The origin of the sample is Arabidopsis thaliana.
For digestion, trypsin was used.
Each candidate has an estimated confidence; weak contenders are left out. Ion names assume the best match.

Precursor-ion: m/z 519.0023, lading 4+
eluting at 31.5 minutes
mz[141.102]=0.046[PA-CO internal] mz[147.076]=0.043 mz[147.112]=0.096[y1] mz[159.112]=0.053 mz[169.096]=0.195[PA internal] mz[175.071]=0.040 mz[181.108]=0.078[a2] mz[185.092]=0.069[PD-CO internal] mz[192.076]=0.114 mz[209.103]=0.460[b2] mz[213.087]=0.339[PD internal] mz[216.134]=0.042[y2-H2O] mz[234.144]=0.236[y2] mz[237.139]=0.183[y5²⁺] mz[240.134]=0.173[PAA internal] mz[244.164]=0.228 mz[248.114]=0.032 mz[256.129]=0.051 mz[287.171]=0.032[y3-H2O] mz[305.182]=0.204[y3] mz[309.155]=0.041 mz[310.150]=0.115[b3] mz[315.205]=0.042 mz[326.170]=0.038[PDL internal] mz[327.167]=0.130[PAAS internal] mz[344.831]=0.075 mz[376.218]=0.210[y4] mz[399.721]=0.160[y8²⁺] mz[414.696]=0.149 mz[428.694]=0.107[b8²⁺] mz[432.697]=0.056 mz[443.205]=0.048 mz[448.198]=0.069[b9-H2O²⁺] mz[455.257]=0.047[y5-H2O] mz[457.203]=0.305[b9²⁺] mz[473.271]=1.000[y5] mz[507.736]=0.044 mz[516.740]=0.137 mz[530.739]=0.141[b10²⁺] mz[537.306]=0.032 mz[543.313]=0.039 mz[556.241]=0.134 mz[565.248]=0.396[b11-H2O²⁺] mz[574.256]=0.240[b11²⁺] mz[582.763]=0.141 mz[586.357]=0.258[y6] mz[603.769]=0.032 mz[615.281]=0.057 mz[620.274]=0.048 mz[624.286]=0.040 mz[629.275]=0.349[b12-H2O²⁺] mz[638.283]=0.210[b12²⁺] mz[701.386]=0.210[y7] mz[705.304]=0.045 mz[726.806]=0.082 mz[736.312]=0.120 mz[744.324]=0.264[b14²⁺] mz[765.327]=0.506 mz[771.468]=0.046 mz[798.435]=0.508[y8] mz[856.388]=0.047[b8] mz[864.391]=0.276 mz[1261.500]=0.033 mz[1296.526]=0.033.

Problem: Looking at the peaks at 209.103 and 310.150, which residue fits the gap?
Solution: For a gap of 101.047, the match is threonine (T), with residue mass 101.048.

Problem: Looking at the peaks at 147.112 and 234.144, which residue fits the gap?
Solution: gap=87.032; residue=serine (S); residue mass=87.032

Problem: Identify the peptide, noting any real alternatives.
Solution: AHTQHSGHGFSQPDLPAASK, very high, 99%

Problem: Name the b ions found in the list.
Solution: b2, b3, b8, b9, b10, b11, b12 and b14.